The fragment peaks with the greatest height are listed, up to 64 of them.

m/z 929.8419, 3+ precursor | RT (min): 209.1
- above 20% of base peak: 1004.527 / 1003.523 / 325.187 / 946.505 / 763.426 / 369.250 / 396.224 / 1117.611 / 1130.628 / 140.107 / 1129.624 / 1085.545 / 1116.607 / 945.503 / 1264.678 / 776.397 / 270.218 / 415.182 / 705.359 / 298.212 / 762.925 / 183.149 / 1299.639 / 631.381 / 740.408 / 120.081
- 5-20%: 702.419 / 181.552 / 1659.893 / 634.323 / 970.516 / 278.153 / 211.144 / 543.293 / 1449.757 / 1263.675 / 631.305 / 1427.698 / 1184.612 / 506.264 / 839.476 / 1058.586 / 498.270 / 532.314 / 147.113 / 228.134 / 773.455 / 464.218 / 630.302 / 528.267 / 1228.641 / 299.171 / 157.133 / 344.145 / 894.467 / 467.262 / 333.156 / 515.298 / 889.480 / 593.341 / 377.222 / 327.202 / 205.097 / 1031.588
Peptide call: K(prop)LAYVAAGDLAPINAFIGGLAAQEVMK
ID confidence: good, 85%
PTMs: propionylation on K1
Elemental formula: C128H207N31O36S
Calculated monoisotopic mass: 2786.5041 Da
Intensity explained: 69%
Bonds covered: 21 of 26
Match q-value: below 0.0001
Protein: Ubiquitin-like modifier-activating enzyme 1 (UBA1, P22314)
Residues: 385-411
Species: Homo sapiens
Interpreted peaks: 147.11 -> y1, 278.15 -> y2, 377.22 -> y3, 506.26 -> y4, 634.32 -> y5, 705.36 -> y6, 776.40 -> y7, 889.48 -> y8, 946.51 -> y9, 1003.52 -> y10, 1116.61 -> y11, 1263.68 -> y12, 298.21 -> b2, 369.25 -> b3, 532.31 -> b4, 631.38 -> b5, 702.42 -> b6, 773.46 -> b7, 945.50 -> b9, 1058.59 -> b10, 1129.62 -> b11, 762.93 -> b15^2+, 970.52 -> y19-H2O^2+, 157.13 -> a1, 270.22 -> a2, 183.15 -> int(PI-CO), 211.14 -> int(PI), 228.13 -> int(IN), 299.17 -> int(INA), 325.19 -> int(PIN), 333.16 -> int(NAF), 396.22 -> int(APIN), 543.29 -> int(PINAF), 120.08 -> immonium F, 1004.53 -> y10 13C, 1117.61 -> y11 13C, 1130.63 -> b11 13C

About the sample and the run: The study's record names Escherichia coli and Homo sapiens. Recorded for this sample: strain: A549; material: cells; treatment: no fixation; dose: 1 mM labeling reagent; time: 30 min labeling; medium: Ham's F-12K with 10% FBS. Digestion was done with trypsin. Instrument: Orbitrap Eclipse (fragmentation by HCD).